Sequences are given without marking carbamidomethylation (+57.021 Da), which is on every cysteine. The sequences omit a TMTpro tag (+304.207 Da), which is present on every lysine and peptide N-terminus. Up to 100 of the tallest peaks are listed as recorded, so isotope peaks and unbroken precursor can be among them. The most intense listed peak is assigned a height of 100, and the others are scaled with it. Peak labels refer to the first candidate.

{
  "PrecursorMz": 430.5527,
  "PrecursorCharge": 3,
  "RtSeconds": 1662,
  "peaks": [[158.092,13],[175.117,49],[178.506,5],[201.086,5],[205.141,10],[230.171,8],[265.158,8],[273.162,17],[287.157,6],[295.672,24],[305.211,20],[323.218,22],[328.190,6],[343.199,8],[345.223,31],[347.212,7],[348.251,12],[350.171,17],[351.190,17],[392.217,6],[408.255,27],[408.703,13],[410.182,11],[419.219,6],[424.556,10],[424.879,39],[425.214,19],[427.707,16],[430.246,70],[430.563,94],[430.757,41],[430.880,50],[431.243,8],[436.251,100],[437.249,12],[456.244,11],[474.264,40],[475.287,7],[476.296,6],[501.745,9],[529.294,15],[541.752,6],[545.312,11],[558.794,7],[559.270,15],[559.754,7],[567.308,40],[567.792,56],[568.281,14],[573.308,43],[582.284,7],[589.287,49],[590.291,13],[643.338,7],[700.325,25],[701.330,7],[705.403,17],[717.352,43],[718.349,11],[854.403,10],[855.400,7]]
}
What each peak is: 175.12 -> y1 +R, 345.22 -> y3 +GL, 474.26 -> y4 +E, 589.29 -> y5 +D, 717.35 -> y6 +Q, 854.40 -> y7 +H, 427.71 -> y7^2, 436.25 -> b1 +M, 573.31 -> b2 +H, 287.16 -> b2^2, 351.19 -> b3^2 +Q, 408.70 -> b4^2 +D, 158.09 -> y1-NH3, 328.19 -> y3-NH3, 700.33 -> y6-NH3, 350.17 -> y6-H2O^2, 408.26 -> a1, 545.31 -> a2, 424.56 -> prec-H2O^3, 424.88 -> prec-NH3^3, 305.21 -> intact tag, 425.21 -> prec-NH3^3 isotope, 590.29 -> y5 isotope, 701.33 -> y6-NH3 isotope, 718.35 -> y6 isotope, 855.40 -> y7 isotope
Possible sequences: {"MHQDEGLR": 0.99}
Precursor error: -12.1 ppm
Bonds covered: 6 of 7
Precursor neutral mass: 1288.636 Da
Order not fixed by the main ion series: G6-L7

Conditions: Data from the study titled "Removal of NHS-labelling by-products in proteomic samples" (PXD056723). The study covers Homo sapiens and Bos taurus. The peptides result from digestion with trypsin. MS/MS on Orbitrap Ascend, fragmentation by HCD.